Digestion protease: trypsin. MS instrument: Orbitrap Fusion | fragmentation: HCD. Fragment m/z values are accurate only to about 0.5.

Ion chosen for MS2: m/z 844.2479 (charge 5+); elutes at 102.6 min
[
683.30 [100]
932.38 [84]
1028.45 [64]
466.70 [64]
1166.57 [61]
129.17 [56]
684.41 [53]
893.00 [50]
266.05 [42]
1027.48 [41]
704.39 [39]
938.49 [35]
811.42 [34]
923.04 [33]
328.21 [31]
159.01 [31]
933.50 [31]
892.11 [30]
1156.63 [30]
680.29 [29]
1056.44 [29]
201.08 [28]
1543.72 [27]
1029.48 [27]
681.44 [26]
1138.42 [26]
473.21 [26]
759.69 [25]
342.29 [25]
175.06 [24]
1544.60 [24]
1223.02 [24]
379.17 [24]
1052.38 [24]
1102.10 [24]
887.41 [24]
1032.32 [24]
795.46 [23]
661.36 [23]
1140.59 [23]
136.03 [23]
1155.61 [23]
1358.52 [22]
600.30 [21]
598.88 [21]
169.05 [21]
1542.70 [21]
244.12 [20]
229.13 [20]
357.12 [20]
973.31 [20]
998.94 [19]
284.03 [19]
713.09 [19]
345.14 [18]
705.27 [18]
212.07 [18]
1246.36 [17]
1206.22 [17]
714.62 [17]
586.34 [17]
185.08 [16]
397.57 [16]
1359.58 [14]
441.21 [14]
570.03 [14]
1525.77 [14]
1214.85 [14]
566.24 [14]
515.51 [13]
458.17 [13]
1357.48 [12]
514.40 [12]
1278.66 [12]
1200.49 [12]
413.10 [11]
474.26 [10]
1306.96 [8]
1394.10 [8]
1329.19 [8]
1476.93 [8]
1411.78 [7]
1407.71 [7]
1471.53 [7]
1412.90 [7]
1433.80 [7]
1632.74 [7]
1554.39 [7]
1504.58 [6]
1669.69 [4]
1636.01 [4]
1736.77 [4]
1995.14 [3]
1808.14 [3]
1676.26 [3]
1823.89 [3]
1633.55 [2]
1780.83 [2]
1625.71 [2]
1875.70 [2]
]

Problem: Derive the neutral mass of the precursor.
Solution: Using (m/z − 1.00728) × 5, the mass is 4216.203 Da.

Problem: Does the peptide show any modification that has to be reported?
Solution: No.

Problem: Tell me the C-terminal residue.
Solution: The residue is arginine (R).

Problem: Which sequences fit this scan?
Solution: INELTGIKESDTGLAPPALWDLAADKQTLQSEQPLQVAR
Match probability: 99%
Runners-up: -

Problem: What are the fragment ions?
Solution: 159.01 immonium W | 175.06 y1 | 229.13 y2-NH3 | 328.21 y3-NH3 | 342.29 y6^2+ | 345.14 y3 | 357.12 b3 | 473.21 y4 | 474.26 y4 13C | 514.40 y9^2+ | 586.34 y5 | 600.30 a6 | 683.30 y6 | 684.41 y6 13C | 704.39 y19^3+ | 811.42 y7 | 1027.48 y9 | 1056.44 y19^2+ | 1155.61 y10 | 1200.49 b11 | 1329.19 y24-H2O^2+ | 1358.52 b13 | 1359.58 b13 13C | 1471.53 b14 | 1525.77 b15-NH3 | 1542.70 b15 | 1625.71 y14 | 1736.77 b17 | 1823.89 y34^2+

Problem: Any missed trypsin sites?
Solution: No cut occurred after K8 and K26, so the count is 2.

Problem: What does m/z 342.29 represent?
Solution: That's y6^2+ at m/z 342.29, in other words the last 6 residues (PLQVAR), charge 2+.

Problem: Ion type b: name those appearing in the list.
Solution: b3, b11, b13, b14, b15 and b17.